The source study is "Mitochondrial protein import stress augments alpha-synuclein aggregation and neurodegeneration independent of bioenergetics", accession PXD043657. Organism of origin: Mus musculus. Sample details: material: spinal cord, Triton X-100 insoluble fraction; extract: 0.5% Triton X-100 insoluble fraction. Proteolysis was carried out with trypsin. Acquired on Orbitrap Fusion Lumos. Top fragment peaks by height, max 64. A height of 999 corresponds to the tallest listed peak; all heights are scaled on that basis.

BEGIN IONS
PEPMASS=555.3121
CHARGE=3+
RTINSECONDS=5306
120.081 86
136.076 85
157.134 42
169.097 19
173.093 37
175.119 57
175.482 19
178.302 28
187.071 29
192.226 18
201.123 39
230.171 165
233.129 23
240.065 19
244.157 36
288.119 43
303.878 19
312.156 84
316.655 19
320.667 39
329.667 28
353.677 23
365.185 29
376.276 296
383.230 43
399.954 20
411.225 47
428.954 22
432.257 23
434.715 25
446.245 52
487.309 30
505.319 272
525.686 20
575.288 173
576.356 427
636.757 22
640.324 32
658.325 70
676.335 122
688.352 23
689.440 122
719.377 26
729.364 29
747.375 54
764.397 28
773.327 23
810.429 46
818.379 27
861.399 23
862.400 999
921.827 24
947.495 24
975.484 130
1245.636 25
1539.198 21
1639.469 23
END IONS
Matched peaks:
y1 +K(+229.16) 376.28
y2 +E 505.32
y3 +A 576.36
y4 +L 689.44
b2 +(+229.16)-SE 446.25
b3 +E 575.29
b4 +T 676.34
b5 +A 747.38
b6 +D 862.40
b7 +L 975.48
y2-H2O 487.31
y2-H2O++ 244.16
b4-H2O 658.33
b5-H2O 729.36
a5 719.38
a7 947.50
internal TA 173.09
internal AD 187.07
internal TAD 288.12
tag ion 230.17
ID: (+229.16)-SEETADLLAEK(+229.16)
ID confidence: 99%
Runners-up: none found
Formula: C66[13C]8H124N14[15N]2O26
Calculated mass: 1662.9082 Da
Mass error: +3.8 ppm
Explained intensity: 72%
Cleavages seen: 9 of 10
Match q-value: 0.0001
Protein match: Merlin (Nf2, P46662)
Taxon: Mus musculus